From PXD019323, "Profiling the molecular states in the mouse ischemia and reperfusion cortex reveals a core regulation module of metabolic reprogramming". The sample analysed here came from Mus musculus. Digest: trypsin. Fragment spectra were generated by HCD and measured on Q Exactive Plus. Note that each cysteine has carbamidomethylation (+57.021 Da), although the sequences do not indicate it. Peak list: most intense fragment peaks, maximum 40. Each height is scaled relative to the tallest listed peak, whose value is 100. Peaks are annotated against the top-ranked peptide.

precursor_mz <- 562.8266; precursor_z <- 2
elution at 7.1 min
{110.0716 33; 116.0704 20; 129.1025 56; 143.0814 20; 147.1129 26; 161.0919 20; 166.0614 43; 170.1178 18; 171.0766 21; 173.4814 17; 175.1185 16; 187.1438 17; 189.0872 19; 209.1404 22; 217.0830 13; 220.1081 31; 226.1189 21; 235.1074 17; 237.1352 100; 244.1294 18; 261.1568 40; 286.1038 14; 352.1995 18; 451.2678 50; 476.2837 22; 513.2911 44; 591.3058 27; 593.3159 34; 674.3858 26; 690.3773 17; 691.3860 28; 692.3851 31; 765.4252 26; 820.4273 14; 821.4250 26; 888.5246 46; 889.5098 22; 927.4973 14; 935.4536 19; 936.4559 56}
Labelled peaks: 147.1129 = y1 +K, 261.1568 = y2 +N, 674.3858 = y6, 888.5246 = y7 +K[hydroxyisobutyryl], 513.2911 = y8 2+ +H, 237.1352 = b2 +VH, 451.2678 = b3 +K[hydroxyisobutyryl], 765.4252 = b6 +ISN, 129.1025 = y1-H2O, 244.1294 = y2-NH3, 209.1404 = a2, 110.0716 = H immonium
Shortlist:
1) VHK[hydroxyisobutyryl]ISNVNK - 0.90
Monoisotopic mass: 1123.6350 Da; Error: +3.3 ppm; Explained intensity: 43%; Cleavages seen: 6 of 8; Taxon: Mus musculus; Residues whose order the peaks leave open: I4-N6